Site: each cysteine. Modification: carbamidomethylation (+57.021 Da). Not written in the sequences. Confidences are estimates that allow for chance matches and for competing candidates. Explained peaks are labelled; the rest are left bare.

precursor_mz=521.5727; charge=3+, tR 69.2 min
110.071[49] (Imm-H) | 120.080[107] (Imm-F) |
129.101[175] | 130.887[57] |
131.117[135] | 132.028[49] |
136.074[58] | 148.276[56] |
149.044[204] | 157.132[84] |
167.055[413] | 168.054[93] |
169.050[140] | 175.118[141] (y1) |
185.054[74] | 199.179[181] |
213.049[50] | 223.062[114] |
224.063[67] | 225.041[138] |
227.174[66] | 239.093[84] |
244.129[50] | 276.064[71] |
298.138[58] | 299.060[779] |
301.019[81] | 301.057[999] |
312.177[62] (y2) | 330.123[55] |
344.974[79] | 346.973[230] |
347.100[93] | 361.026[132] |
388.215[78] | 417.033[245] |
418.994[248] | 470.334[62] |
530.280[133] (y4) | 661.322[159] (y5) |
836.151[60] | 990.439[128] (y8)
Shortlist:
  LCDAIDDVMAFHR (0.90)
Share of listed intensity explained: 12%; Bonds covered: 5 of 12; Neutral mass: 1561.696 Da

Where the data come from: Sample from Nitrospira moscoviensis. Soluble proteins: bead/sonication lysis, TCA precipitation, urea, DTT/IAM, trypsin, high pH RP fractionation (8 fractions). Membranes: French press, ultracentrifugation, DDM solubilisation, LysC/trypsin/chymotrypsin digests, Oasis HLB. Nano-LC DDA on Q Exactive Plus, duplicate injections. Conditions of this sample: run type: fraction series; strain: M-1; genome: NZ_CP011801.1; material: cells; medium: NOB mineral salts medium with nitrite; setting: membrane bioreactor, steady state; extract: soluble protein fraction, high pH reversed-phase fractionated; fraction: high pH fraction 5. Digest: trypsin.